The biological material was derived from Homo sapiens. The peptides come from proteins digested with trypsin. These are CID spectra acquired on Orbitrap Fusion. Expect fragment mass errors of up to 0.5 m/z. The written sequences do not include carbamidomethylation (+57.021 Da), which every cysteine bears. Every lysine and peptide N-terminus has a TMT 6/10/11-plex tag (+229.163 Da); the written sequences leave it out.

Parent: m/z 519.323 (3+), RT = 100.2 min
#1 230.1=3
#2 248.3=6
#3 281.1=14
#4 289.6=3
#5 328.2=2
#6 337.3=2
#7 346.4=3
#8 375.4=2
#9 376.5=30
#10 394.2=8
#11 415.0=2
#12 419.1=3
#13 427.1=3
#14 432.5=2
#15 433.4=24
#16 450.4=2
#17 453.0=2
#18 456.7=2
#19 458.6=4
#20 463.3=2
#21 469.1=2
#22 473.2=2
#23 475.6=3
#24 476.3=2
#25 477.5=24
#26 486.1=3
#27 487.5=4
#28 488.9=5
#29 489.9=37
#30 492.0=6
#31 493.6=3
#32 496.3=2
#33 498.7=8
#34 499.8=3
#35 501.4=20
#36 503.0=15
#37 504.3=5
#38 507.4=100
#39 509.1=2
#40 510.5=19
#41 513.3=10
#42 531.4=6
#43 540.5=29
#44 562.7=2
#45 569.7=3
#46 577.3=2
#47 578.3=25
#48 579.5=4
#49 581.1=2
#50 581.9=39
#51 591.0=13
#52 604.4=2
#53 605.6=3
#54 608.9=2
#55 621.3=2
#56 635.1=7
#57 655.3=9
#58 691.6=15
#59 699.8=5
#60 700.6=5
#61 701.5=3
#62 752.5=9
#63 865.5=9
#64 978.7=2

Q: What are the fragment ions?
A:
376.5	y1 +K
477.5	y2 +T
578.3	y3 +T
691.6	y4 +I
346.4	y4++
752.5	b4
865.5	b5 +L
433.4	b5++
978.7	b6 +I
489.9	b6++
540.5	b7++ +T
591.0	b8++ +T
581.9	b8-H2O++
579.5	y3 isotope

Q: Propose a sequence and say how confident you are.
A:
1) LYM(+15.99)VLITTK: 98%

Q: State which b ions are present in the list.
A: b4, b5, b6, b7 and b8.

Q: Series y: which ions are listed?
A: y1, y2, y3 and y4.

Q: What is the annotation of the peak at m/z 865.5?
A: Identity of m/z 865.5: b5 - the first 5 residues (LYMVL), charge 1+.